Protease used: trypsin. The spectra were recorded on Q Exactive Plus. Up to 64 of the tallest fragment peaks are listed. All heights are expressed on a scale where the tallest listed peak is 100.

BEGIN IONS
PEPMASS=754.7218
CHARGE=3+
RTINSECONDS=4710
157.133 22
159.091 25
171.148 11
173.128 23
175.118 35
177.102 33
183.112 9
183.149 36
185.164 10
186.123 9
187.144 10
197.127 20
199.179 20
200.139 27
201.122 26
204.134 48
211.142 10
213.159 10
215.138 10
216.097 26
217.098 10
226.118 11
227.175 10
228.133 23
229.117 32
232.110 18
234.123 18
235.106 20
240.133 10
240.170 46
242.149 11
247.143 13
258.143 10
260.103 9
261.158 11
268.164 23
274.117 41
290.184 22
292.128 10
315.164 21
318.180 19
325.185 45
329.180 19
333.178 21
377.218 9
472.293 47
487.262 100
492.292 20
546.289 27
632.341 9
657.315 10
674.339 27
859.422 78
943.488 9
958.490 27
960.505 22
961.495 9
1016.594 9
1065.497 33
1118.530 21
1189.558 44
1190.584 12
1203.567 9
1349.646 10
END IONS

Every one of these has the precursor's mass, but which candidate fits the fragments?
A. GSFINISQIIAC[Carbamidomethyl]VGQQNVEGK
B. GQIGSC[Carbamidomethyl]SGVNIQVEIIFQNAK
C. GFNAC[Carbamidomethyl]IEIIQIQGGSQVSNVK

Answer A: GSFINISQIIAC[Carbamidomethyl]VGQQNVEGK. Looking at matched b and y ions, we get 11 for A, 0 for B and 0 for C.

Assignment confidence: 0.99
Marked peaks: y8 = 859.422; y2 = 204.134; y11 = 1189.558; b3-H2O = 274.117; y9 = 958.490; y5 = 546.289; y6 = 674.339; b9 = 960.505; y3 = 333.178; y10 = 1118.530; y3-H2O = 315.164; ISQ internal = 329.180; b3 = 292.128; y6-NH3 = 657.315; y2-H2O = 186.123; b9-NH3 = 943.488; b6 = 632.341